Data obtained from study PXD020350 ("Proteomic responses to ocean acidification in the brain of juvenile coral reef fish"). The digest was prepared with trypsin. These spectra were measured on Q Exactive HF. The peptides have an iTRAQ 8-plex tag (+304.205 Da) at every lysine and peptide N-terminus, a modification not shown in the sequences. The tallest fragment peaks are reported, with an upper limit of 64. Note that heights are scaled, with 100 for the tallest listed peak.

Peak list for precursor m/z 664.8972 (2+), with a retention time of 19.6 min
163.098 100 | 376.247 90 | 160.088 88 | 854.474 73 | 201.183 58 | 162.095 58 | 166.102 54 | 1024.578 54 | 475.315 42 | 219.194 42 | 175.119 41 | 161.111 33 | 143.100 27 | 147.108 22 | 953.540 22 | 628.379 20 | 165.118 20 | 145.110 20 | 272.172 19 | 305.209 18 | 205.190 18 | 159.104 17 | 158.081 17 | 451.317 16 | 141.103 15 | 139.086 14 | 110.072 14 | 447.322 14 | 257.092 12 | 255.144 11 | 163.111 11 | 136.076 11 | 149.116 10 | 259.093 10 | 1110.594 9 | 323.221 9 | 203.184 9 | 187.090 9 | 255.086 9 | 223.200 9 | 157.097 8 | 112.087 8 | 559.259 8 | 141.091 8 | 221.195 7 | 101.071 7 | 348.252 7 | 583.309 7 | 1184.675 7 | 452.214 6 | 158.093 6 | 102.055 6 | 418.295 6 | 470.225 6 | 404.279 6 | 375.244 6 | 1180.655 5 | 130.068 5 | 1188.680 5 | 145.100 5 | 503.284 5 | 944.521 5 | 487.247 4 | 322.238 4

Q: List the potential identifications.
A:
#1 AVPEGSVIPR (confidence 99%)

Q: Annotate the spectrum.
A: {"y1": 175.119, "y2": 272.172, "y6": 628.379, "y8": 854.474, "y9": 953.540, "b1": 376.247, "b2": 475.315, "b7": 944.521, "y1-17": 158.093, "y2-17": 255.144, "a1": 348.252, "a2": 447.322, "PEGSV internal": 470.225, "PEGSVI internal": 583.309, "immonium E": 102.055, "immonium R-17": 112.087, "intact tag": 305.209}

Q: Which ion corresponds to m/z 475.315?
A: m/z 475.315 is b2: the first 2 residues (AV), charge 1+.

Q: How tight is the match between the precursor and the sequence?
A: The deviation from the calculated m/z of 664.8956 is +2.4 ppm.

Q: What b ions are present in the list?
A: b1, b2 and b7.